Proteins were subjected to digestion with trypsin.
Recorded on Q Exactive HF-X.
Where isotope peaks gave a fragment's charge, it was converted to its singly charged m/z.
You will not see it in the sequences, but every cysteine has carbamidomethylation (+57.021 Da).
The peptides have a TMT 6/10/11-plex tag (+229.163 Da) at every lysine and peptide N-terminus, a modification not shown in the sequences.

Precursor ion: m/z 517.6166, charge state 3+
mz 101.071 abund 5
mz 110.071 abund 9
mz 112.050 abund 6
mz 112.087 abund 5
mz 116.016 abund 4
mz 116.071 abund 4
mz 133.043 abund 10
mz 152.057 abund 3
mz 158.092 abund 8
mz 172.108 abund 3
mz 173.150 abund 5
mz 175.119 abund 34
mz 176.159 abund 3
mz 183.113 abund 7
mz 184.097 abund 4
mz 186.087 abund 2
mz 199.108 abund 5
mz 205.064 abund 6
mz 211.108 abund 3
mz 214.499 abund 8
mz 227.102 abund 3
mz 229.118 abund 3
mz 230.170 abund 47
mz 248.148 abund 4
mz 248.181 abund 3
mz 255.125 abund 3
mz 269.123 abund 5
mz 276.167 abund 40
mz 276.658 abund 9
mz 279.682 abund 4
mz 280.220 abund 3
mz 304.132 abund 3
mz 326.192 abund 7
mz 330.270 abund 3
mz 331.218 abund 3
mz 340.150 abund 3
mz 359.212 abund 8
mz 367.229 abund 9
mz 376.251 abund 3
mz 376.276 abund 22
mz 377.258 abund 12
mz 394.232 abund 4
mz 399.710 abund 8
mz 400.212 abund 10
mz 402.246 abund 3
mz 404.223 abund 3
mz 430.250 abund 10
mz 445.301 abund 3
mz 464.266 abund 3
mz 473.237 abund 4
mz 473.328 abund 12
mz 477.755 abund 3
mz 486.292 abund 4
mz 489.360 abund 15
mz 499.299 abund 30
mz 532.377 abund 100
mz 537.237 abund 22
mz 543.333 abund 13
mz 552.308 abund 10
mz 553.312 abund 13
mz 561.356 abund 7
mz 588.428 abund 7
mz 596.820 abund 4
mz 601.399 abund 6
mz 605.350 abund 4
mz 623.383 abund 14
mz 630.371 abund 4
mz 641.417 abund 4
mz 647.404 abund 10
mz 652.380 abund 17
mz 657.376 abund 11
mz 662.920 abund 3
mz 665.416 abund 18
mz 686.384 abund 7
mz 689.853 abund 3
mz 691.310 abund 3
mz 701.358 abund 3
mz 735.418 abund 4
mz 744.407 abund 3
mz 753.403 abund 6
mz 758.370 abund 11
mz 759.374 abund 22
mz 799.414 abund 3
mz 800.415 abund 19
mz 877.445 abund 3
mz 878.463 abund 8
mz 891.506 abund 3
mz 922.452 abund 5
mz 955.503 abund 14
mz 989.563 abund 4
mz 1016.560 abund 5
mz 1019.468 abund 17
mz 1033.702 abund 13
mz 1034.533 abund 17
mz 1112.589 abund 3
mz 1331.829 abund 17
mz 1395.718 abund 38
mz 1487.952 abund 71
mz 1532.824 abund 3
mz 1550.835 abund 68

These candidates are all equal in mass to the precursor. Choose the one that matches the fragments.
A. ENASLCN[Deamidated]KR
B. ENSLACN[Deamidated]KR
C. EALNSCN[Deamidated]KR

Candidate C.

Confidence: firm, 99%
Annotation: y2 (532.377); prec (1550.835); tag ion (230.170); y1 (175.119); b7 (1019.468); b3 (543.333); b4 (657.376); b2 (430.250); imm(C(cam)) (133.043); y3 (647.404); y1-NH3 (158.092); b1 (359.212); imm(R-NH3) (112.087); y8^2+ (596.820); y3-NH3 (630.371); a1 (331.218); y4^2+ (404.223); y5-NH3 (877.445); b5 (744.407)